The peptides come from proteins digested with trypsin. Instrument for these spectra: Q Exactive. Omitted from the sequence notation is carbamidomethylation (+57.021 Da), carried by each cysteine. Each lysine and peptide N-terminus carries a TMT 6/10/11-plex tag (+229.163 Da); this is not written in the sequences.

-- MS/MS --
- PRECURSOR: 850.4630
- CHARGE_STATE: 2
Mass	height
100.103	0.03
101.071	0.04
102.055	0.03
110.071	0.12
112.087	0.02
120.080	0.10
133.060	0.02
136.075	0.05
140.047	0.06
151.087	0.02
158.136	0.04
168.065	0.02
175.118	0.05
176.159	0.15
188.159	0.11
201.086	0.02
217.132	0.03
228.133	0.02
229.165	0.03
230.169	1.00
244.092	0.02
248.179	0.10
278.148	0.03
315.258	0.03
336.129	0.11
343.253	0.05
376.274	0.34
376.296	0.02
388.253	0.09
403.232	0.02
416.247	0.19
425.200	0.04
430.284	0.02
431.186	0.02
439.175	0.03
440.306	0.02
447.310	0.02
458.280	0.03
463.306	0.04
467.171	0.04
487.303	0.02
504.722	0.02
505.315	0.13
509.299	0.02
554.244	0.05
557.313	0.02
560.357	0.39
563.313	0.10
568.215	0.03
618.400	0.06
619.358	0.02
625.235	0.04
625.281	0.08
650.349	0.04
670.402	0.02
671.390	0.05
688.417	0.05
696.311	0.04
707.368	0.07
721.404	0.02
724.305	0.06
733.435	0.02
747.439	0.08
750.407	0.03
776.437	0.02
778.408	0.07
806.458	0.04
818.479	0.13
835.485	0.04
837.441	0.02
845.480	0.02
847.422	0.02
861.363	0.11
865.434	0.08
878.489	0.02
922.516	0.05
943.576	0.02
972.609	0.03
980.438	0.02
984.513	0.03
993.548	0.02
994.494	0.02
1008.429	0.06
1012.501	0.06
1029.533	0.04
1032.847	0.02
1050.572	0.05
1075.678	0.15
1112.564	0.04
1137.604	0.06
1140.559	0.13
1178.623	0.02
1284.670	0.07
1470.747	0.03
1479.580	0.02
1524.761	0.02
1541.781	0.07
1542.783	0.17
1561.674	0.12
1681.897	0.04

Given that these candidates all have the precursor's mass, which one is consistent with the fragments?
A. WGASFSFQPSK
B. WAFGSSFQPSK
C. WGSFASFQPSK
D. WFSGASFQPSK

D
Totals of matched b and y ions: 12 for A, 12 for B, 14 for C and 18 for D.

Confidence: secure, 99%
Peak assignments: 376.274 = y1; 463.306 = y2; 560.357 = y3; 688.417 = y4; 835.485 = y5; 922.516 = y6; 993.548 = y7; 1050.572 = y8; 1137.604 = y9; 1284.670 = y10; 416.247 = b1; 563.313 = b2; 650.349 = b3; 707.368 = b4; 778.408 = b5; 865.434 = b6; 1012.501 = b7; 1140.559 = b8; 670.402 = y4-18; 671.390 = y4-17; 847.422 = b6-18; 994.494 = b7-18; 388.253 = a1; 750.407 = a5; 837.441 = a6; 984.513 = a7; 1112.564 = a8; 101.071 = imm. Q; 120.080 = imm. F; 230.169 = tag ion